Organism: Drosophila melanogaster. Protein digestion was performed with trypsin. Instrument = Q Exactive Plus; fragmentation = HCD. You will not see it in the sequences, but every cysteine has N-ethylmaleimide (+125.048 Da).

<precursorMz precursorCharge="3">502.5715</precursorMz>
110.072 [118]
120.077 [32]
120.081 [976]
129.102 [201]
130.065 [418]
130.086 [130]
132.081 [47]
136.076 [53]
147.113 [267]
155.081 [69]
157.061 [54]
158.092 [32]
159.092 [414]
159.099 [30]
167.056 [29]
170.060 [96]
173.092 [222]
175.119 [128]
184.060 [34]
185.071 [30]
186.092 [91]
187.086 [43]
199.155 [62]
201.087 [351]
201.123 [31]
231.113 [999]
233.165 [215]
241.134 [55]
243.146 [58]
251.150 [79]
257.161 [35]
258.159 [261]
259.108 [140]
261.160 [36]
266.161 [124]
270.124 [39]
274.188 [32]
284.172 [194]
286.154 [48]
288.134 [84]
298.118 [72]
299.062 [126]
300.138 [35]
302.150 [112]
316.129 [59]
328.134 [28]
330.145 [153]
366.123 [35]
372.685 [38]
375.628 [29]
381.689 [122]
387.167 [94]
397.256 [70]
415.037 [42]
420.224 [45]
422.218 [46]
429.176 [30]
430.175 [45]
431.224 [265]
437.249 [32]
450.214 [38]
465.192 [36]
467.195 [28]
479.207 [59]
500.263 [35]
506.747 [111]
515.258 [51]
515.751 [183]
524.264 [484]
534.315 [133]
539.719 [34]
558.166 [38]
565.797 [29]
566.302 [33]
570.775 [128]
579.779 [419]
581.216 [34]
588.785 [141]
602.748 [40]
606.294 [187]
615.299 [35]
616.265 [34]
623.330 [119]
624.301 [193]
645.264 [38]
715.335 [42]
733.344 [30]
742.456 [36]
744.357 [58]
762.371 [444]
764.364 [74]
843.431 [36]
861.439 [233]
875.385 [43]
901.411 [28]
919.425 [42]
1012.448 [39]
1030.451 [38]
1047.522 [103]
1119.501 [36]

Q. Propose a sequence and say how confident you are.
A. [-17.0265]-QFAEWVCHLHK (very high, 99%)

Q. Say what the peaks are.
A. 110.072 is H immonium | 120.081 is F immonium | 129.102 is y1-H2O | 130.086 is y1-NH3 | 147.113 is y1 | 159.092 is W immonium | 173.092 is int. AE-CO | 201.087 is int. AE | 231.113 is a2 | 251.150 is int. HL | 258.159 is int. WV-CO | 259.108 is b2 | 266.161 is y2-H2O | 284.172 is y2 | 286.154 is int. WV | 288.134 is int. EW-CO | 298.118 is int. EW-H2O | 300.138 is int. VC-CO | 302.150 is a3 | 316.129 is int. EW | 328.134 is int. VC | 330.145 is b3 | 366.123 is int. CH | 381.689 is y5²⁺ | 387.167 is int. AEW | 397.256 is y3 | 431.224 is y6²⁺ | 465.192 is int. VCH | 479.207 is int. CHL | 515.751 is y7-NH3²⁺ | 524.264 is y7²⁺ | 534.315 is y4 | 579.779 is y8-H2O²⁺ | 588.785 is y8²⁺ | 615.299 is y9-H2O²⁺ | 616.265 is int. CHLH | 624.301 is y9²⁺ | 645.264 is b5 | 762.371 is y5 | 861.439 is y6 | 1047.522 is y7